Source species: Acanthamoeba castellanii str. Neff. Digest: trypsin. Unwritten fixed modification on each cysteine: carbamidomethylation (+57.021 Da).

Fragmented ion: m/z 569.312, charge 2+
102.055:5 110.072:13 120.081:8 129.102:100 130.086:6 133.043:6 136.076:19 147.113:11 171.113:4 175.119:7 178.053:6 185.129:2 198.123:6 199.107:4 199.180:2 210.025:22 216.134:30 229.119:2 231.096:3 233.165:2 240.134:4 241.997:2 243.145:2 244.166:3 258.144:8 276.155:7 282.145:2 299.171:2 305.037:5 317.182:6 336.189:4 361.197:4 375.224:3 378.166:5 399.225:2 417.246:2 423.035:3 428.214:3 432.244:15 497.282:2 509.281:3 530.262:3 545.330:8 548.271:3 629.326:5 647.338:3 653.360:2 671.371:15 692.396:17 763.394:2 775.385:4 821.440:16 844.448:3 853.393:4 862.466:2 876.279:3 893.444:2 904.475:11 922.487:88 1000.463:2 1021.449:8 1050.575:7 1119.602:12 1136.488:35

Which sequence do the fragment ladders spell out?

Precursor record: m/z 569.312 | charge 2+ | neutral mass 1136.609 Da.

y series, C-terminal residue first, counted from water plus a proton (19.018):
y1 147.113: +128.095 = K
y2 276.155: +129.042 = E
y3 375.224: +99.069 = V
y4 432.244: +57.020 = G
y5 545.330: +113.086 = L/I
y6 692.396: +147.066 = F
y7 821.440: +129.044 = E
y8 922.487: +101.047 = T
y9 1050.575: +128.088 = K
Mass difference, last y ion to MH+: 87.04 = S

Take a proton (1.007) as the start and read the b series from the N-terminus:
b2 216.134: +215.127 = possibly K + S
b3 317.182: +101.048 = T
b(n) 763.394: +446.212 = a stretch that the mass alone does not identify
b(n) 862.466: +99.072 = V
Step from the final b ion to the whole peptide (MH+ - H2O): 257.14 = possibly E + K, or R + T

Spectrum assigned to SKTEFLGVEK (calc. 1136.608 Da). The ladders do not distinguish L from I.

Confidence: very strong
Interpreted peaks: 129.10 -> y(1)-H2O; 922.49 -> y(8); 216.13 -> b(2); 692.40 -> y(6); 821.44 -> y(7); 432.24 -> y(4); 147.11 -> y(1); 904.48 -> y(8)-H2O; 120.08 -> imm. F; 258.14 -> y(2)-H2O; 545.33 -> y(5); 276.16 -> y(2); 1050.58 -> y(9); 317.18 -> b(3); 198.12 -> b(2)-H2O; 130.09 -> y(1)-NH3; 378.17 -> int(TEF); 102.06 -> imm. E; 199.11 -> b(2)-NH3; 171.11 -> int(LG); 844.45 -> b(8)-H2O; 231.10 -> int(TE); 428.21 -> b(4)-H2O; 375.22 -> y(3); 862.47 -> b(8); 763.39 -> b(7); 417.25 -> int(FLGV); 299.17 -> b(3)-H2O; 229.12 -> int(VE); 399.23 -> int(LGVE)